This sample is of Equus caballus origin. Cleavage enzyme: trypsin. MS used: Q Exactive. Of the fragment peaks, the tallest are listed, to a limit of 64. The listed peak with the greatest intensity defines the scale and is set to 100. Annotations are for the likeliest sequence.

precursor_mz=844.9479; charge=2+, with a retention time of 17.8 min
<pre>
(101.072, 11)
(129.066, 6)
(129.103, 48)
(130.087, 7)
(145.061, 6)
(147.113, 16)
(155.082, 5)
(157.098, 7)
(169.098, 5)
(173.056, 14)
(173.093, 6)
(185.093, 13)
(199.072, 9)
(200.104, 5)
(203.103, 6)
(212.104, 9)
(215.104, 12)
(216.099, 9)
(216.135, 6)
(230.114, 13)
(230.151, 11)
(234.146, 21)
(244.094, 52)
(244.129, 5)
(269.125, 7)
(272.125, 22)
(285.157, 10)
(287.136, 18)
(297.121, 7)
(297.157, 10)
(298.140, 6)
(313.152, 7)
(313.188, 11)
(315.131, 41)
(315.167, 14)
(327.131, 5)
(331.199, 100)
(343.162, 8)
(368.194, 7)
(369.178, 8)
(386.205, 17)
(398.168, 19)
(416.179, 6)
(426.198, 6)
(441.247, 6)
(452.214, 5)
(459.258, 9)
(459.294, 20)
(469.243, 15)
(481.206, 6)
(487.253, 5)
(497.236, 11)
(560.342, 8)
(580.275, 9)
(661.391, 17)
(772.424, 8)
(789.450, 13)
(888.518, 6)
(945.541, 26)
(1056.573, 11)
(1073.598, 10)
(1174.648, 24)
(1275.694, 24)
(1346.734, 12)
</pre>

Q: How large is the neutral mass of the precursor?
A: In daltons, 1687.881, from (m/z − 1.00728) × 2.

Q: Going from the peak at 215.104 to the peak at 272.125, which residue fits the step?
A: The distance between the peaks is 57.021, which fits the residue mass of glycine (G), 57.021.

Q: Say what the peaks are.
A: 147.113 y1; 234.146 y2; 331.199 y3; 459.294 y4; 560.342 y5; 661.391 y6; 789.450 y7; 888.518 y8; 945.541 y9; 1073.598 y10; 1174.648 y11; 1275.694 y12; 1346.734 y13; 215.104 b2; 272.125 b3; 343.162 b4; 129.103 y1-H2O; 130.087 y1-NH3; 216.135 y2-H2O; 313.188 y3-H2O; 772.424 y7-NH3; 1056.573 y10-NH3; 497.236 b6-H2O; 244.129 a3; 315.167 a4; 129.066 int. GA; 145.061 int. N[Deamidated]G-CO; 155.082 int. AT-H2O; 157.098 int. GV; 173.056 int. N[Deamidated]G; 173.093 int. AT; 185.093 int. PS; 200.104 int. GAA; 203.103 int. TT; 212.104 int. TQ-H2O; 230.114 int. TQ; 230.151 int. TK; 244.094 int. N[Deamidated]GA; 269.125 int. TQG-H2O; 285.157 int. QGV; 287.136 int. TQG; 315.131 int. N[Deamidated]GAA; 386.205 int. TQGV; 459.258 int. QTTK; 101.072 imm. Q

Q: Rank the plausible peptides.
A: VN[Deamidated]GAATTQGVQTTKPSK [very strong]

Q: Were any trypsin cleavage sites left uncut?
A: There are none.